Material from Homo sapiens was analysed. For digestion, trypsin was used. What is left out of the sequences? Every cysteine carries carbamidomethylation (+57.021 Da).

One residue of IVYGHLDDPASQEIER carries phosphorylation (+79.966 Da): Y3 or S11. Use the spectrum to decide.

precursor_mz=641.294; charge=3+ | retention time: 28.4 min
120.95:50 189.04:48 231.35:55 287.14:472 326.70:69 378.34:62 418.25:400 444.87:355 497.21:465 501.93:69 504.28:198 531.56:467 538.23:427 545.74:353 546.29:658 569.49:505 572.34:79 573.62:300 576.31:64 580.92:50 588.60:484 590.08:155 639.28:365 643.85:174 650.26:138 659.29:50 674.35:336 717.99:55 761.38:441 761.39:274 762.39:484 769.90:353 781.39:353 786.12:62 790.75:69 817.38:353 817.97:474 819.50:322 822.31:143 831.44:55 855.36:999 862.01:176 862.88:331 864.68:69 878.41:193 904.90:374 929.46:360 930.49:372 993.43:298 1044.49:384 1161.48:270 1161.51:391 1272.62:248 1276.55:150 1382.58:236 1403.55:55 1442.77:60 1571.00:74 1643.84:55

The evidence from b8^2+ at 497.21, y6 at 761.38 and b10 at 1161.51 fits Y3 and not S11. It is on Y3, making the peptide IVY(ph)GHLDDPASQEIER.

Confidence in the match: confident, 99%
Assigned peaks:
y2-NH3 287.14
b8^2+ 497.21
b9^2+ 545.74
y4 546.29
b5 650.26
y5 674.35
y6 761.38
y14^2+ 855.36
y15^2+ 904.90
y8 929.46
y9 1044.49
b10 1161.51
y11 1272.62